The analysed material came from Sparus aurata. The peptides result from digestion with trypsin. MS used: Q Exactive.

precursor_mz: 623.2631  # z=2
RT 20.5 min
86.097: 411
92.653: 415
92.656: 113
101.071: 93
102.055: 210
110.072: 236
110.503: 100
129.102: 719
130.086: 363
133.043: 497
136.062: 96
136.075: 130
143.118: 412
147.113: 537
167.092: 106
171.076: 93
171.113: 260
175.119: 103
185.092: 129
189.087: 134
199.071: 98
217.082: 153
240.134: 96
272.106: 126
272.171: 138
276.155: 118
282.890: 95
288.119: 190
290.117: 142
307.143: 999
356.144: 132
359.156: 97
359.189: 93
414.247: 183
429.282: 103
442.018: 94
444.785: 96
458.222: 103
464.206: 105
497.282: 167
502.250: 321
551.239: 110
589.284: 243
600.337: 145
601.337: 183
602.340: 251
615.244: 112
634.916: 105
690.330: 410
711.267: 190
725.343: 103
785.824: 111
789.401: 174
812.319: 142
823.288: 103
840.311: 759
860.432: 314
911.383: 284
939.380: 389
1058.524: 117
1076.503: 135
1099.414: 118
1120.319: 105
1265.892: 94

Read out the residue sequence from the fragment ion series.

The 2+ precursor at m/z 623.2631 corresponds to a neutral mass of 1244.512 Da.

b-ion series, N-terminus onward, starting at 1.007 (a proton):
b? 464.206: +463.199 = residues not identified by this step
b? 551.239: +87.033 = S
b? 711.267: +160.028 = C(+57.02)
b? 840.311: +129.044 = E
b? 939.380: +99.069 = V
b? 1099.414: +160.034 = C(+57.02)
Spacing between the final b ion and MH+ minus water: 128.09 = K

These steps get as far as {463.199}SC[Carbamidomethyl]EVC[Carbamidomethyl]K, leaving the gaps open.

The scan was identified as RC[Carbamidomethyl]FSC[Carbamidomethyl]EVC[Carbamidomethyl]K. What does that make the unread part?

463.199 Da is RC[Carbamidomethyl]F, whose residues add up to 463.200.
Calculated mass 1244.510 Da; observed 1244.512 Da.

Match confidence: 99%
Annotated peaks: 102.055 [Imm-E], 129.102 [y1-H2O], 130.086 [y1-NH3], 133.043 [Imm-C(cam)], 147.113 [y1], 290.117 [y2-NH3], 307.143 [y2], 464.206 [b3], 551.239 [b4], 711.267 [b5], 812.319 [a6], 823.288 [b6-NH3], 840.311 [b6], 911.383 [y7-H2O], 939.380 [b7], 1099.414 [b8]